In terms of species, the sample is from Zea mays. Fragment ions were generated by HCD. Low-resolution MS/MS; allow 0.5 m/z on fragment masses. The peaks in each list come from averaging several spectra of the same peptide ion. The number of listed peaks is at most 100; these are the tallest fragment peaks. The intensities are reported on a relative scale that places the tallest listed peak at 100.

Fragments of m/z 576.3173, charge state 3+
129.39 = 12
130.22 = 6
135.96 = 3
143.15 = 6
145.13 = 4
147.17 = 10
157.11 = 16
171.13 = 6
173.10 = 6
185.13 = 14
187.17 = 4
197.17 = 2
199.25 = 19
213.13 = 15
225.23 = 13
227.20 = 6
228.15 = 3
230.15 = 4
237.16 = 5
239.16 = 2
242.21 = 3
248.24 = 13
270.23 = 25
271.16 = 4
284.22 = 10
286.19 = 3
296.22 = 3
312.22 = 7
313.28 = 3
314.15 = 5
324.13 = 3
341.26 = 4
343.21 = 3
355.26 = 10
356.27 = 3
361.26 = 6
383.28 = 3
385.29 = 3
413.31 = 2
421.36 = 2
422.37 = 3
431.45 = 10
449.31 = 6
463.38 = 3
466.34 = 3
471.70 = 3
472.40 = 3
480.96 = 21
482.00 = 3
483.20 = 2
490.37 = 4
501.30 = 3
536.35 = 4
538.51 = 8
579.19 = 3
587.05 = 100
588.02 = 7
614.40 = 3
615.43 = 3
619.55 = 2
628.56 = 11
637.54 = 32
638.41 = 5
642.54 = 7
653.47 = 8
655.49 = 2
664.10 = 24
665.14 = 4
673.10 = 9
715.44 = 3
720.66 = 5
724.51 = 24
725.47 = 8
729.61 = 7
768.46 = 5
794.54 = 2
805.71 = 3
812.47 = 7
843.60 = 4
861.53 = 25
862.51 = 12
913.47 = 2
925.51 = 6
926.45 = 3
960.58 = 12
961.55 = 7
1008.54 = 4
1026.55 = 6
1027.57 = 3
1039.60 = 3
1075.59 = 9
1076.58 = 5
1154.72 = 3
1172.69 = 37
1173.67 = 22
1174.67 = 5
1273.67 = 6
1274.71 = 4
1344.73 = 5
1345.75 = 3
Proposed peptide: VGLIATPDVHSFELTK
Posterior probability: 99%
Mods: none | Molecular formula: C79H127N19O24 | Explained intensity: 60% | Bonds covered: 13 of 15
Peaks accounted for: 147.17 [y1], 157.11 [b2], 242.21 [a3], 248.24 [y2], 270.23 [b3], 355.26 [a4], 361.26 [y3], 383.28 [b4], 431.45 [y7++], 480.96 [y8++], 490.37 [y4], 538.51 [y9++], 587.05 [y10++], 628.56 [y11-H2O++], 637.54 [y11++ or y5], 664.10 [y12-H2O++], 673.10 [y12++], 724.51 [y6], 725.47 [y6 13C], 729.61 [y13++], 861.53 [y7], 862.51 [y7 13C], 960.58 [y8], 961.55 [y8 13C], 1075.59 [y9], 1076.58 [y9 13C], 1172.69 [y10], 1173.67 [y10 13C], 1273.67 [y11], 1274.71 [y11 13C], 1344.73 [y12], 1345.75 [y12 13C]